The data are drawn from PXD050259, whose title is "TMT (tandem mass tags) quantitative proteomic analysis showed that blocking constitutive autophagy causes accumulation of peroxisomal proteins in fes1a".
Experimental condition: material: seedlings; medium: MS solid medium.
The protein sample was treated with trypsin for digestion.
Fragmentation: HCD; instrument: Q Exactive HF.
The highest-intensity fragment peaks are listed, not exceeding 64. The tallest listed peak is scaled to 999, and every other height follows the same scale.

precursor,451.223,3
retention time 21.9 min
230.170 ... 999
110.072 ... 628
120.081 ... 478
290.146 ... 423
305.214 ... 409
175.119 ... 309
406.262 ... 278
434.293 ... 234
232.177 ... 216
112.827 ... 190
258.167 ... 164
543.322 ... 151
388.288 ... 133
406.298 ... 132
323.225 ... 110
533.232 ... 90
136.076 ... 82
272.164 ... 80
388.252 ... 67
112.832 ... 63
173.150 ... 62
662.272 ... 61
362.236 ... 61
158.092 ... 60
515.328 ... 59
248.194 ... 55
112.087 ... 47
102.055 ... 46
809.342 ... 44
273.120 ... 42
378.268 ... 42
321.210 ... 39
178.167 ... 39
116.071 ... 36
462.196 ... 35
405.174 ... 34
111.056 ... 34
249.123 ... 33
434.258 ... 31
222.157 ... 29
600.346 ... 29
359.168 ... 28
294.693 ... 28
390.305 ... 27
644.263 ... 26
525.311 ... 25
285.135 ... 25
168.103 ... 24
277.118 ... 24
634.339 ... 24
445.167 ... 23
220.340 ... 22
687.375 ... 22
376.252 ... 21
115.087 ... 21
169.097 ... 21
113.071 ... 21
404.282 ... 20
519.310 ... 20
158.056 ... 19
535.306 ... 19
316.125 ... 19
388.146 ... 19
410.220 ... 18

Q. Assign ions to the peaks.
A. 175.119 y1 | 290.146 y2 | 405.174 y3 | 462.196 y4 | 533.232 y5 | 662.272 y6 | 809.342 y7 | 406.262 b1 | 543.322 b2 | 272.164 b2++ | 410.220 b4++ | 158.092 y1-NH3 | 273.120 y2-NH3 | 388.146 y3-NH3 | 445.167 y4-NH3 | 644.263 y6-H2O | 525.311 b2-H2O | 378.268 a1 | 515.328 a2 | 249.123 internal-FE-CO | 277.118 internal-FE | 285.135 internal-HF | 102.055 immonium E | 110.072 immonium H | 112.087 immonium R-NH3 | 120.081 immonium F | 305.214 whole tag

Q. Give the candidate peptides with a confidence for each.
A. [TMTpro]-THFEAGDDR [0.99]